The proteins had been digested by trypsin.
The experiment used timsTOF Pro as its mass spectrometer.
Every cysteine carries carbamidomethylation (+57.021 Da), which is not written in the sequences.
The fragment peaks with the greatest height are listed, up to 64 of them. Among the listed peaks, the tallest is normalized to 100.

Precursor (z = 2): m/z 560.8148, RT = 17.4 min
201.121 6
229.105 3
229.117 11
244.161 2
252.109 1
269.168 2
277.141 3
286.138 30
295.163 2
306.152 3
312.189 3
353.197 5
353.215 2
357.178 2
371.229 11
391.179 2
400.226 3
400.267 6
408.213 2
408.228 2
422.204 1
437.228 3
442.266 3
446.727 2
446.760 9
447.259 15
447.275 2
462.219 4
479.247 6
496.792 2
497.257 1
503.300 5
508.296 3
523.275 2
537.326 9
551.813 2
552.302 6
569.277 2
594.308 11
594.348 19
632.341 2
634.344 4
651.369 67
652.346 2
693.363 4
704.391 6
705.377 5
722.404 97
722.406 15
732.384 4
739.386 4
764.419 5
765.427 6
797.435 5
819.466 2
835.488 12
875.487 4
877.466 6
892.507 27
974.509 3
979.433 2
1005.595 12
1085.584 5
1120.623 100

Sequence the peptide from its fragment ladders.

Charge 2+ and m/z 560.8148 put the neutral mass of the precursor at 1119.615 Da.

Take water plus a proton (19.018) as the start and read the y series from the C-terminus:
y2 244.161: +225.143 = a gap that may be K + P (this step gives no order)
y3 400.267: +156.106 = R
y4 537.326: +137.059 = H
y5 594.348: +57.022 = G
y6 651.369: +57.021 = G
y7 722.406: +71.037 = A
y8 835.488: +113.082 = L/I
y9 892.507: +57.019 = G
y10 1005.595: +113.088 = L/I
From the final y ion to the full peptide (MH+): 115.03 = D

Beginning at a proton (1.007), read the b ions from the N-terminus:
b2 229.117: +228.110 = a gap that may be D + L/I, or E + V, or M + P (this step gives no order)
b3 286.138: +57.021 = G
b? 877.466: +591.328 = a stretch that the mass alone does not identify
b? 974.509: +97.043 = P
MH+ - H2O - last b ion: 128.10 = K

It matches DLGIAGGHRPK, which is 1119.615 Da by calculation. The ladders do not distinguish L from I.

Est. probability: 99%
Ion assignments: y2 244.161; y3 400.267; y4 537.326; y5 594.348; y6 651.369; y7 722.406; y8 835.488; y9 892.507; y9^2 446.760; y10 1005.595; y10^2 503.300; b2 229.117; b3 286.138; b9 877.466; b10 974.509; y6-17 634.344; y7-17 705.377; y7-17^2 353.197; y9-17 875.487; b10-17^2 479.247; a2 201.121; p-18^2 551.813; p-17^2 552.302; p 1120.623; internal GGH 252.109; internal GGHR 408.213